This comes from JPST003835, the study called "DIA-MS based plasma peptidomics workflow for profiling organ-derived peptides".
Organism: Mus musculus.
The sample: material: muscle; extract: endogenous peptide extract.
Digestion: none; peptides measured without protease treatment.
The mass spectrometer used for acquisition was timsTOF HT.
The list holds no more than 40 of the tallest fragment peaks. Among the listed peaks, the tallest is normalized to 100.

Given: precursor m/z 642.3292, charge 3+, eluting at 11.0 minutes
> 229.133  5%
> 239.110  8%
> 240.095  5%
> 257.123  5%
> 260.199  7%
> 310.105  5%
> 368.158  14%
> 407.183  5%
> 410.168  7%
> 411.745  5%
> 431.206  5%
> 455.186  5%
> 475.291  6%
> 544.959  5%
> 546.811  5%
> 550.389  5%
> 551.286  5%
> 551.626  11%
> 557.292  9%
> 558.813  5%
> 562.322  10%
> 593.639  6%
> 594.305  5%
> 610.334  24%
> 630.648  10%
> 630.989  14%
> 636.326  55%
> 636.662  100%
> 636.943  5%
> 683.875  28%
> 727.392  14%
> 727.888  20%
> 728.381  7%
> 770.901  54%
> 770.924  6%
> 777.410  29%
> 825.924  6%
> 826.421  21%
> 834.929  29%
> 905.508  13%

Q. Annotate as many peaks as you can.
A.
m/z 260.199: y2 +LK
m/z 475.291: y4 +SQ
m/z 562.322: y5 +S
m/z 777.410: y7 +SQ
m/z 905.508: y8 +K
m/z 610.334: y11(2+) +SQV
m/z 683.875: y12(2+) +F
m/z 727.392: y13(2+) +S
m/z 770.901: y14(2+) +S
m/z 834.929: y15(2+) +Q
m/z 257.123: b2 +QQ
m/z 825.924: y15-H2O(2+)
m/z 826.421: y15-NH3(2+)
m/z 239.110: b2-H2O
m/z 240.095: b2-NH3
m/z 368.158: b3-NH3
m/z 455.186: b4-NH3
m/z 229.133: a2
m/z 636.326: p-H2O(3+)
m/z 636.662: p-NH3(3+)
m/z 727.888: y13(2+)+i

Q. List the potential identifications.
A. QQQSSFSQVKSQSSQLK
P(correct): 99%

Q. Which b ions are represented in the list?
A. b2.